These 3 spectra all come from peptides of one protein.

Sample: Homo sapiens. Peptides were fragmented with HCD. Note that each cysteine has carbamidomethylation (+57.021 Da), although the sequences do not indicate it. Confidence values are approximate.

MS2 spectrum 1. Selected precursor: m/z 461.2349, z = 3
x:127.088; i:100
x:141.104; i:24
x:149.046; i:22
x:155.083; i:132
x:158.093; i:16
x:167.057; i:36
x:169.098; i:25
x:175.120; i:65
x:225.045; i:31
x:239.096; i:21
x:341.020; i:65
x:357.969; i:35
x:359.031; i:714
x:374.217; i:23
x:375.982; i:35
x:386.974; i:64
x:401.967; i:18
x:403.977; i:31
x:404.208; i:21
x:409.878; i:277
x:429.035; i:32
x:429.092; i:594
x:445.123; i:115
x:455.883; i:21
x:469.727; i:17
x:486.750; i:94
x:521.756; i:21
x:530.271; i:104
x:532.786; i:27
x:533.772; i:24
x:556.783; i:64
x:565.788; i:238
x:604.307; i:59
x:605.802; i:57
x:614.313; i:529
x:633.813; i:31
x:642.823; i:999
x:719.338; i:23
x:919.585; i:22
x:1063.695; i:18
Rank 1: PGPASPRDTEAQR
Confidence: high
Alternatives: none close
Annotated peaks: a2 at 127.088; internal PA-CO at 141.104; b2 at 155.083; y1-NH3 at 158.093; internal PA at 169.098; y1 at 175.120; y3 at 374.217; y11^3 at 409.878; y8^2 at 486.750; y9-NH3^2 at 521.756; y9^2 at 530.271; y10-H2O^2 at 556.783; y10^2 at 565.788; y5 at 604.307; y11-NH3^2 at 605.802; y11^2 at 614.313; y12-H2O^2 at 633.813; y12^2 at 642.823; y6 at 719.338

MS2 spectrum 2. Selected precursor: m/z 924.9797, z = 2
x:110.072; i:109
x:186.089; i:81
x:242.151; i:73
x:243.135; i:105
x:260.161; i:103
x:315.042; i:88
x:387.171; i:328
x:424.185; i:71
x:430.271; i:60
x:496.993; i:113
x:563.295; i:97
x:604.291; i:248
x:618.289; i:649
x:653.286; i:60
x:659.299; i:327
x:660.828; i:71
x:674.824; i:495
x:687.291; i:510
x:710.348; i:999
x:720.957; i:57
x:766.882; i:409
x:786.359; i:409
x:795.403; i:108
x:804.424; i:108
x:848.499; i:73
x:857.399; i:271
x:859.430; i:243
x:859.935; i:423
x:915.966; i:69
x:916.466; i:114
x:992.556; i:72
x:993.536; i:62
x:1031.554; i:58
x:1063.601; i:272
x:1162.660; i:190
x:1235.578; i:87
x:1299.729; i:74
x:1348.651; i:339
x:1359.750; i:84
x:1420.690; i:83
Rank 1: [-17.0265]-QFQYHVASGPHLALGQL
Confidence: high
Alternatives: none close
Annotated peaks: Imm-H at 110.072; internal GQ at 186.089; y2-H2O at 242.151; y2-NH3 at 243.135; y2 at 260.161; b3 at 387.171; y4 at 430.271; b11^2 at 618.289; a5 at 659.299; b12^2 at 674.824; b5 at 687.291; b13^2 at 710.348; b14^2 at 766.882; b6 at 786.359; b15^2 at 795.403; y8 at 848.499; b7 at 857.399; b16^2 at 859.430; b16^2+i at 859.935; parent-H2O^2 at 915.966; parent-NH3^2 at 916.466; y10 at 992.556; y11 at 1063.601; y12 at 1162.660; b11 at 1235.578; y13 at 1299.729; b12 at 1348.651

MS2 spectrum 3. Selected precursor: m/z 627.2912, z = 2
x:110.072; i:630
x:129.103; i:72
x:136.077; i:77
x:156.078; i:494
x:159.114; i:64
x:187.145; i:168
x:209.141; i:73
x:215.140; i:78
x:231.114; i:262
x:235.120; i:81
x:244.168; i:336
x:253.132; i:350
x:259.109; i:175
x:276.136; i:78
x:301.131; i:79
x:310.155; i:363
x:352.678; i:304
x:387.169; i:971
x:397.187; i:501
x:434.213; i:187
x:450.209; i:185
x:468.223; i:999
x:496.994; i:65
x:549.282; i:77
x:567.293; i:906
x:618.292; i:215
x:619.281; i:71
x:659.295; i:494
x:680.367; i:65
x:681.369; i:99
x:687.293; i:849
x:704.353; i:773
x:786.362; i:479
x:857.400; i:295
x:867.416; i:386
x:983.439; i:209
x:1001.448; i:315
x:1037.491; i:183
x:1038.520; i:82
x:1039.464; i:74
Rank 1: [-17.0265]-QFQYHVASGPH
Confidence: high
Alternatives: none close
Annotated peaks: Imm-H at 110.072; Imm-Y at 136.077; y1 at 156.078; a2 at 231.114; y2-H2O at 235.120; y2 at 253.132; b2 at 259.109; internal FQ at 276.136; internal YH at 301.131; y3 at 310.155; y7^2 at 352.678; b3 at 387.169; y4 at 397.187; y8^2 at 434.213; y5-H2O at 450.209; y5 at 468.223; y6-H2O at 549.282; y6 at 567.293; parent-H2O^2 at 618.292; a5 at 659.295; b5 at 687.293; y7 at 704.353; b6 at 786.362; b7 at 857.400; y8 at 867.416; b9-H2O at 983.439; b9 at 1001.448

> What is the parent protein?
Zinc finger and SCAN domain-containing protein 1 (ZSCAN1, Q8NBB4).

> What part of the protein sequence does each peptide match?
PGPASPRDTEAQR (26-38), QFQYHVASGPH (43-53), QFQYHVASGPHLALGQL (43-59).

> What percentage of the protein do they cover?
A total of 30 of 408 residues (7%).